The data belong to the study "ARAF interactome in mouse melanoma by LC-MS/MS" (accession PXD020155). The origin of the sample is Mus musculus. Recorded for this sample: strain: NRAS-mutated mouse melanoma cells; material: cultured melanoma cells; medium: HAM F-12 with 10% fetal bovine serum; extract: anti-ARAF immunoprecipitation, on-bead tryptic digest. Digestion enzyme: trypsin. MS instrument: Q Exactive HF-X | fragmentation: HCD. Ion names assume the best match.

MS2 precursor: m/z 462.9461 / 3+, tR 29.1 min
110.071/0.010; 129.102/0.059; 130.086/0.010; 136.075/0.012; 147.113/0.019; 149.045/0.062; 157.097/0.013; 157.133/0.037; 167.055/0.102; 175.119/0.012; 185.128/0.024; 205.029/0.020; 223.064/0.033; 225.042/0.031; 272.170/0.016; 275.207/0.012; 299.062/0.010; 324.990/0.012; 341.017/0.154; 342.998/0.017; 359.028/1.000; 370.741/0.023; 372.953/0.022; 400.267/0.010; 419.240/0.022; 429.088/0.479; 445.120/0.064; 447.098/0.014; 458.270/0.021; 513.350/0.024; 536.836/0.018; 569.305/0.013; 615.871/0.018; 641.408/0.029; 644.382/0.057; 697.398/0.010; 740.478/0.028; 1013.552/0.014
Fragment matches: 147.113 y1, 275.207 y2, 536.836 y9 2+, 615.871 y11 2+, 644.382 y12 2+, 157.097 b2, 1013.552 b10, 130.086 y1-NH3, 129.102 a2
Candidate: VGSAALRVQMVKK
Probability: 90%
Molecular formula: C60H111N19O16S | Calculated monoisotopic mass: 1385.8177 Da | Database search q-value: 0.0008 | Source protein: Treacle protein (Tcof1, O08784) | Position in protein: 469-481 | Species: Mus musculus | Measured neutral mass: 1385.816 Da | Stretches of unproven order: S3-A4, A5-M10